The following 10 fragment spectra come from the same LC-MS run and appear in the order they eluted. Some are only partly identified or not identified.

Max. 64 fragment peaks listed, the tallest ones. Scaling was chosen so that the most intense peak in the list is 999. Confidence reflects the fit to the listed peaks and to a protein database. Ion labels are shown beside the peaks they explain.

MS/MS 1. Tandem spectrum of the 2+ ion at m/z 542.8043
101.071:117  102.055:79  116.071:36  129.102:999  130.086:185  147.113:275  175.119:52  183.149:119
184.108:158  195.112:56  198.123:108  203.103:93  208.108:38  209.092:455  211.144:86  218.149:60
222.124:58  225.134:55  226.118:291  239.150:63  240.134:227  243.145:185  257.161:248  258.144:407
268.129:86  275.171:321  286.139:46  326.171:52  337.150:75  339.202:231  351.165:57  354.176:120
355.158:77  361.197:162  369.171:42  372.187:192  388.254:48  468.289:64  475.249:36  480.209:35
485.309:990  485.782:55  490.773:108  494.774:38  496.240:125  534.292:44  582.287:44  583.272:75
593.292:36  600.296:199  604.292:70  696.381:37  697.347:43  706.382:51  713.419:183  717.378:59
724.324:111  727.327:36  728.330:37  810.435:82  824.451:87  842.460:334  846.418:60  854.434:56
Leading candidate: none found

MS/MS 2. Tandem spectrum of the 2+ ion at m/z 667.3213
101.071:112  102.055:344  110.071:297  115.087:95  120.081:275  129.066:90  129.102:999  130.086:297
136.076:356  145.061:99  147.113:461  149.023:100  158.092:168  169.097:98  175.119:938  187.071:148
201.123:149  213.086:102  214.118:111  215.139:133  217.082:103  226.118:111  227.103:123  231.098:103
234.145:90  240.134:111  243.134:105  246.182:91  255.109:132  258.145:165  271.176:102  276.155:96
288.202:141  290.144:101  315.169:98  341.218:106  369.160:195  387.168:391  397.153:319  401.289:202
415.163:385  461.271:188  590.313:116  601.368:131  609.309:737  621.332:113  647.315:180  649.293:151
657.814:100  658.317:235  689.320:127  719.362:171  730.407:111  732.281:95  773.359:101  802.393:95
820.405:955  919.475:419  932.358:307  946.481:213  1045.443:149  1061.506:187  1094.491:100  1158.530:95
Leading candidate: unassigned

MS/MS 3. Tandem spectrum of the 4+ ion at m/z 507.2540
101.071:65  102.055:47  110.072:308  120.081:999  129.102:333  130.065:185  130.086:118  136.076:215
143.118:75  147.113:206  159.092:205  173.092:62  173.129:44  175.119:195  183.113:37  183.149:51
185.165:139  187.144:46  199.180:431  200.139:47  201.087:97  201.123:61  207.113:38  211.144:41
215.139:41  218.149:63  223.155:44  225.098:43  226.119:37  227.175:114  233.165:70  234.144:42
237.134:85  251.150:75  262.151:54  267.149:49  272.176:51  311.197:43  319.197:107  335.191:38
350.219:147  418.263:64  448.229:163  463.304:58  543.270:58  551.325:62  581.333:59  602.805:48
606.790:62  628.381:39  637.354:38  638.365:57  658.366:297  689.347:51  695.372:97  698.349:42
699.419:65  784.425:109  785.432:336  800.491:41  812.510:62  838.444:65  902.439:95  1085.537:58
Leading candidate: none found

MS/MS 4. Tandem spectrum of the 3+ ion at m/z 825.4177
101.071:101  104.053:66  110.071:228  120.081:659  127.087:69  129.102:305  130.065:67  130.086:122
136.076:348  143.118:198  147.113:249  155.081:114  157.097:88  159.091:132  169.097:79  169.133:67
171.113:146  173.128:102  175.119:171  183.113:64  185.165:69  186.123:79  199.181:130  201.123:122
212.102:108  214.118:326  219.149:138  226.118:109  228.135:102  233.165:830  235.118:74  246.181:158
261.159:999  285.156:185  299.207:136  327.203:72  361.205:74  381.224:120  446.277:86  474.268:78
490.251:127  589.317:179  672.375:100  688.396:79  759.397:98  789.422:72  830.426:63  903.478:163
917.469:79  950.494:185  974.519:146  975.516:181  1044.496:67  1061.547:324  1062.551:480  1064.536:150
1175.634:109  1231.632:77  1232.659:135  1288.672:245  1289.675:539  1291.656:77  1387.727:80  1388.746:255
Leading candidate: unidentified

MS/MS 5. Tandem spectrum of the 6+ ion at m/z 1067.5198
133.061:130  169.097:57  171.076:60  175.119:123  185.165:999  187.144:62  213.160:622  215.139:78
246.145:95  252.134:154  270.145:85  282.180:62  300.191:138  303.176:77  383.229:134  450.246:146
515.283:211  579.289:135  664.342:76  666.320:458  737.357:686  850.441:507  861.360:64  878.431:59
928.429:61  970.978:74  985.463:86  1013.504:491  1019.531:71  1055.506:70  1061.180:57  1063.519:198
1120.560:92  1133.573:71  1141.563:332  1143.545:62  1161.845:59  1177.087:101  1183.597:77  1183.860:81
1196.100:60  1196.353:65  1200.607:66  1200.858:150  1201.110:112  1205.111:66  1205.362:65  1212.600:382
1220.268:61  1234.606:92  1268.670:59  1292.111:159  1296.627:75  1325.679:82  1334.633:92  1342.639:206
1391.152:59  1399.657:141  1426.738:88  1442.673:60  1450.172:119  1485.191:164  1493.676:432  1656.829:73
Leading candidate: no peptide assigned

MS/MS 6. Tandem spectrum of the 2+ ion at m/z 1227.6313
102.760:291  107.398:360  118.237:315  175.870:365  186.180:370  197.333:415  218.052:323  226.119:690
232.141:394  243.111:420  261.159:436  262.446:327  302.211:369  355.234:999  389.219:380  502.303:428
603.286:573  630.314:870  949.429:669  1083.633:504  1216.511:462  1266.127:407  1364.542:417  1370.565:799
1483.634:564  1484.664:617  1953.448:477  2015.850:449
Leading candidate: unassigned

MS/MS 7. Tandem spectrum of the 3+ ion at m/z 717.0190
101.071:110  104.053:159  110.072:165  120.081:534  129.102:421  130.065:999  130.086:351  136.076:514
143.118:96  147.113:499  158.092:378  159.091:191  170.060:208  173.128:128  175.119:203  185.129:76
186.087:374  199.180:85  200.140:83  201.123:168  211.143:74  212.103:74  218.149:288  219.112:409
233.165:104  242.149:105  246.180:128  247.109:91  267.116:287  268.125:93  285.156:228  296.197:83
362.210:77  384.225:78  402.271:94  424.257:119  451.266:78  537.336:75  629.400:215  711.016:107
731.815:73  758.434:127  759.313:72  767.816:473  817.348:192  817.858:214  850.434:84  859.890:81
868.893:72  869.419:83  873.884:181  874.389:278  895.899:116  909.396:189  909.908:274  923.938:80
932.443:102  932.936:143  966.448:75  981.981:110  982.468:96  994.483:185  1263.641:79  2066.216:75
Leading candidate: no peptide assigned

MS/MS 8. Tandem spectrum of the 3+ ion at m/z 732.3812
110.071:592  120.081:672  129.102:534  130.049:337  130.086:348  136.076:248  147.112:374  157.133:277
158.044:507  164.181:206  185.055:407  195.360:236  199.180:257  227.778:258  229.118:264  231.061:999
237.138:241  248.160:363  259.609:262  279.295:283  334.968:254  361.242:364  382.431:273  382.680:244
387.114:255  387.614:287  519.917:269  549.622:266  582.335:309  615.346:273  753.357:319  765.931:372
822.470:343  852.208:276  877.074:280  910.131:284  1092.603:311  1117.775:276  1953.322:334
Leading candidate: none found

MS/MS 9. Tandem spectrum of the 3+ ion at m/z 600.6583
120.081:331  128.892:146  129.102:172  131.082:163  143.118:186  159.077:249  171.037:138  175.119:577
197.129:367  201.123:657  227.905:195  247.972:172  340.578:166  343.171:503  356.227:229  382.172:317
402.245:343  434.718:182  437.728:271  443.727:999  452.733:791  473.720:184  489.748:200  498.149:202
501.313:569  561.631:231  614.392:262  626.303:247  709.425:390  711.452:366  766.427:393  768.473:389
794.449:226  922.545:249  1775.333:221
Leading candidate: no confident match

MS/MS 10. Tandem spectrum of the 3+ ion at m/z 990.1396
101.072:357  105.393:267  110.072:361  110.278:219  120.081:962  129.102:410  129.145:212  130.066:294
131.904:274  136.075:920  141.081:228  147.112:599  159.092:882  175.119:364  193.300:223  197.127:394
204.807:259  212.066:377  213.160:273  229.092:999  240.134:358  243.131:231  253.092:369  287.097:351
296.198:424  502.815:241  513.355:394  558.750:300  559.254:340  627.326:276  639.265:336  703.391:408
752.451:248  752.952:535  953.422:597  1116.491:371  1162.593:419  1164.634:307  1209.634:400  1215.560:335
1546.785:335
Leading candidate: none found

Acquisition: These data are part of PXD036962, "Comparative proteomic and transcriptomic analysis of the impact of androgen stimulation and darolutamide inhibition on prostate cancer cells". The sample was prepared from Homo sapiens. Sample details: strain: VCaP; material: prostate cancer cell line. Digestion was done with trypsin. The fragmentation method was HCD, and the measurements were made on Q Exactive Plus.